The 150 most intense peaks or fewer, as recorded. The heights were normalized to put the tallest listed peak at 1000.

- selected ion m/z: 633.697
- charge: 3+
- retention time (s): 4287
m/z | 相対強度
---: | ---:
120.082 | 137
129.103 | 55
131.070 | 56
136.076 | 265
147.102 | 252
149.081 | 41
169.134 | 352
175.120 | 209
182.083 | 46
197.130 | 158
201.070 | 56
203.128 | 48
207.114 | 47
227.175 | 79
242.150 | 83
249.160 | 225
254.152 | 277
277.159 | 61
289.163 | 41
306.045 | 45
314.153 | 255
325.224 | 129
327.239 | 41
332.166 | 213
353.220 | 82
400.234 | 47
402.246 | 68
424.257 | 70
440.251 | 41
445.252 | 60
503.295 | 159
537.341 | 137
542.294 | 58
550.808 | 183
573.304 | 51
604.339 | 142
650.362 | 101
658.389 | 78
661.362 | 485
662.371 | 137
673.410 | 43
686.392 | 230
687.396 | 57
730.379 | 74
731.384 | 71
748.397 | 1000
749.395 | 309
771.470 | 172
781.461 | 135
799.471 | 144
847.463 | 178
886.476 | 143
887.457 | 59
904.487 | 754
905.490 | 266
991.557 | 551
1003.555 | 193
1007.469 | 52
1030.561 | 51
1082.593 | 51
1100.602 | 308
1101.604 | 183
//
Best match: MSLLLAGLPVGVSGTTINR 99%
Mods: none
Chemical formula: C83H147N23O25S
Intensity explained: 72%
Bonds covered: 14 of 18
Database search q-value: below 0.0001
Source protein: Thiolase (pcaF, Q2YKP8)
Species: Brucella abortus
Identified fragments: 748.40 [y7+], 904.49 [y9+], 661.36 [y6+], 169.13 [internal-PV-CO], 749.40 [y7+ isotope], 1100.60 [y11+], 254.15 [internal-PVG], 905.49 [y9+ isotope], 314.15 [b3-H2O+], 686.39 [b7+], 332.17 [b3+], 175.12 [y1+], 1003.56 [y10+], 1101.60 [y11+ isotope], 550.81 [y11++], 847.46 [y8+], 503.30 [y4+], 197.13 [internal-PV], 799.47 [b8+], 886.48 [y9-H2O+], 604.34 [y5+], 662.37 [y6+ isotope], 781.46 [b8-H2O+], 242.15 [internal-LAG], 353.22 [internal-PVGV], 227.18 [internal-LL], 730.38 [y7-H2O+], 731.38 [y7-H2O+ isotope], 402.25 [y3+], 445.25 [b4+], 887.46 [y9-NH3+], 542.29 [y11-NH3++], 687.40 [b7+ isotope], 201.07 [b2-H2O+], 1082.59 [y11-H2O+], 440.25 [internal-PVGVS], 289.16 [y2+]

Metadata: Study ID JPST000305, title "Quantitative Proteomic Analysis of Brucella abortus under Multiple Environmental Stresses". Biological source: Brucella abortus. Sample conditions: strain: 104-M; material: cells. The digestion used trypsin. Instrument used: Q Exactive.